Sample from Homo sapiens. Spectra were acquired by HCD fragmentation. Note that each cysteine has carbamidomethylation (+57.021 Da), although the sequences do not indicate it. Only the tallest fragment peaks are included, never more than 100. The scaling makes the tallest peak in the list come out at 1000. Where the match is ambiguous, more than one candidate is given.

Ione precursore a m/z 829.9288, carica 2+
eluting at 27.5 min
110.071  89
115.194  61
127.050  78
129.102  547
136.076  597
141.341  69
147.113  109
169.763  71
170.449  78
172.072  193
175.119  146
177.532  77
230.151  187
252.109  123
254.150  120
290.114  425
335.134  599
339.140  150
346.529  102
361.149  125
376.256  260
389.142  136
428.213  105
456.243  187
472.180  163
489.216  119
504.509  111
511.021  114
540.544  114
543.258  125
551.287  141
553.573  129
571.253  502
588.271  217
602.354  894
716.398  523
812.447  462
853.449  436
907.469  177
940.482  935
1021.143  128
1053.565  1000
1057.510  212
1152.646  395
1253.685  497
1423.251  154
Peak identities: 147.11 y1, 376.26 y3, 602.35 y5, 716.40 y6, 853.45 y7, 940.48 y8, 1053.57 y9, 1152.65 y10, 1253.69 y11, 172.07 b2, 335.13 b3, 1057.51 b10, 129.10 y1-H2O, 389.14 b4-NH3, 489.22 b5-H2O, 588.27 b6-H2O, 230.15 internal TK, 252.11 internal HN, 339.14 internal SHN, 456.24 internal PETK, 110.07 immonium H, 136.08 immonium Y
Ranking:
1) GNYATVISHNPETKK (prob. 99%)
Modifications: none
Monoisotopic mass: 1657.8424 Da
Precursor mass error: +0.4 ppm
Bonds covered: 11 of 14
From protein: Large ribosomal subunit protein uL2 (RPL8, P62917)
Observed mass: 1657.843 Da